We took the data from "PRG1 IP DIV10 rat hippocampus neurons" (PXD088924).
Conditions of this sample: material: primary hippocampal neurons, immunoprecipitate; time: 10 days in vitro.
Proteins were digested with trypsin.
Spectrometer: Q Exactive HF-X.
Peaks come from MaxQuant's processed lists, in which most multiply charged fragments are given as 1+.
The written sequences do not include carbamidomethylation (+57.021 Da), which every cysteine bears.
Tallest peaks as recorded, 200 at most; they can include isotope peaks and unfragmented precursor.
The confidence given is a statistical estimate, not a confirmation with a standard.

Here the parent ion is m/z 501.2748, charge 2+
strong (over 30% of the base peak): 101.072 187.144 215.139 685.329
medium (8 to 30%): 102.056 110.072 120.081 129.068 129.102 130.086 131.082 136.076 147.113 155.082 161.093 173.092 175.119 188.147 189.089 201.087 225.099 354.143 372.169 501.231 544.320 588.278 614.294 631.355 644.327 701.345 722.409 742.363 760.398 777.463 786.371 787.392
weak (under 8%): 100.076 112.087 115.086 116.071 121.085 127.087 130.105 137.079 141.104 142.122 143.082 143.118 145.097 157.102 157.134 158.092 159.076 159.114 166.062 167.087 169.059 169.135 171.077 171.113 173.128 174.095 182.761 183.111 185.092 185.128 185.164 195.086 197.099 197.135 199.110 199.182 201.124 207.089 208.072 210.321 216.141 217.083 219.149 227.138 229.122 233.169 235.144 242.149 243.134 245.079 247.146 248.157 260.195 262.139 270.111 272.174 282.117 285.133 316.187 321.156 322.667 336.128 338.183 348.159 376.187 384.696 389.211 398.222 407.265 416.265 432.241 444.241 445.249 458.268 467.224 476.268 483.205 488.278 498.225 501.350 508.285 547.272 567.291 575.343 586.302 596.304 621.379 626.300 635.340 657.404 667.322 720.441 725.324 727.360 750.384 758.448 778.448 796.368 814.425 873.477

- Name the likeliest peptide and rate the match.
  #1 GALESHFLK - 99%

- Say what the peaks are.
  - a2, 101.072
- E immonium, 102.056
- H immonium, 110.072
- F immonium, 120.081
- F immonium 13C, 121.085
- b2, 129.068
- y1-18, 129.102
- y1-17, 130.086
- y1-18 13C, 130.105
- y1, 147.113
- b3, 242.149
- y2, 260.195
- y5^2+, 316.187
- internal ESH-18, 336.128
- internal ESH, 354.143
- internal SHF, 372.169
- y3, 407.265
- internal LESH, 467.224
- y4, 544.320
- y5, 631.355
- b7, 742.363
- y6, 760.398
- y7, 873.477

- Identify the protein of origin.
  POU domain, class 3, transcription factor 1 (Pou3f1, P20267), residues 352 to 360 (other genes whose proteins hold it: 3).

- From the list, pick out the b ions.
  b2, b3 and b7.

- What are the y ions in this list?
  y1, y2, y3, y4, y5, y6 and y7.

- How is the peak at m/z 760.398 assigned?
  The peak at m/z 760.398 is the ion y6, which here means the last 6 residues (ESHFLK), charge 1+.